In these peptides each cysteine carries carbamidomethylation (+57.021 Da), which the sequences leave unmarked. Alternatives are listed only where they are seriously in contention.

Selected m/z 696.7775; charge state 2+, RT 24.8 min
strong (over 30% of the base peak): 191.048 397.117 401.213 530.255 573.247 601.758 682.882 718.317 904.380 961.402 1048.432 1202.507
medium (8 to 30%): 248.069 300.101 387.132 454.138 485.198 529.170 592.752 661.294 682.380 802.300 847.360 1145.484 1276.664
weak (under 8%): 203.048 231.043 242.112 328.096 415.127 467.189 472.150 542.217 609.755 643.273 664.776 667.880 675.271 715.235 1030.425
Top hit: (carb)-M(ox)GPSGGEGMEPER
Chance of being right: 99%
Mods: carbamylation on the N-terminus and oxidation on M1
Precursor mass error: -3.0 ppm
Explained intensity: 70%
Protein match: LIM and SH3 domain protein 1 (LASP1, Q14847)
Location: 131-143
Taxon: Homo sapiens
Order not fixed by the main ion series: P11-R13
Fragment ions: 191.048 b1+, 242.112 internal GPS, 248.069 b2+, 401.213 y3+, 485.198 internal PSGGEG, 530.255 y4+, 573.247 y11++, 592.752 y12-H2O++, 601.758 y12++, 661.294 y5+, 664.776 parent-CH4SO++, 718.317 y6+, 847.360 y7+, 904.380 y8+, 961.402 y9+, 1030.425 y10-H2O+, 1048.432 y10+, 1145.484 y11+, 1202.507 y12+

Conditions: The material is from Homo sapiens. Proteolytic enzyme: trypsin. The peptide ions were fragmented by HCD.